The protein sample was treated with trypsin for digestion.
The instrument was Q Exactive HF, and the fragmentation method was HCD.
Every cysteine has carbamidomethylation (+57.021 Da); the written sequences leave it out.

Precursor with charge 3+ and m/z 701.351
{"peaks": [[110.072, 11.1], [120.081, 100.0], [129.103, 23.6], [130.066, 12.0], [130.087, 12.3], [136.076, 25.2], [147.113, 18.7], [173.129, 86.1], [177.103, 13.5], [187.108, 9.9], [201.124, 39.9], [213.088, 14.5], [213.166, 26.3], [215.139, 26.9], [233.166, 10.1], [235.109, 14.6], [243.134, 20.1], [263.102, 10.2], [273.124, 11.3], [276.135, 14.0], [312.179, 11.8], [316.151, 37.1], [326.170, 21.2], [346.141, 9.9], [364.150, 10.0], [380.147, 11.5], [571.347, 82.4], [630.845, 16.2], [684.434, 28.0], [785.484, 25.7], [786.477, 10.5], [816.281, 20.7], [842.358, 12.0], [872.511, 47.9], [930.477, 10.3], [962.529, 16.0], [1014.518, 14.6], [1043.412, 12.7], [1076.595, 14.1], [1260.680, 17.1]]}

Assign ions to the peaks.
- y1 +K, 147.113
- y5, 571.347
- y6 +L, 684.434
- y7 +T, 785.484
- y8 +S, 872.511
- y10 +GF, 1076.595
- y12 +PS, 1260.680
- y12(2+), 630.845
- b2 +SL, 201.124
- b3 +D, 316.151
- b7, 842.358
- y1-H2O, 129.103
- y1-NH3, 130.087
- a2, 173.129
- int(DP), 213.088
- int(TL), 215.139
- int(FS), 235.109
- int(DF), 263.102
- int(LPD), 326.170
- int(DFT-H2O), 346.141
- int(DFT), 364.150
- int(TYD), 380.147
- F immonium, 120.081
- Y immonium, 136.076

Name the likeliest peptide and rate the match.
SLDFTYDPSGFSTLPDLVK (0.99)

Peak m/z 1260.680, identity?
Peak m/z 1260.680 -> y12: the last 12 residues (PSGFSTLPDLVK), charge 1+.

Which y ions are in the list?
y1, y5, y6, y7, y8, y10 and y12.

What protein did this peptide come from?
Lysosomal alpha-glucosidase isoform X1 (gaa2, A0A8M3AXU8), residues 443 to 461.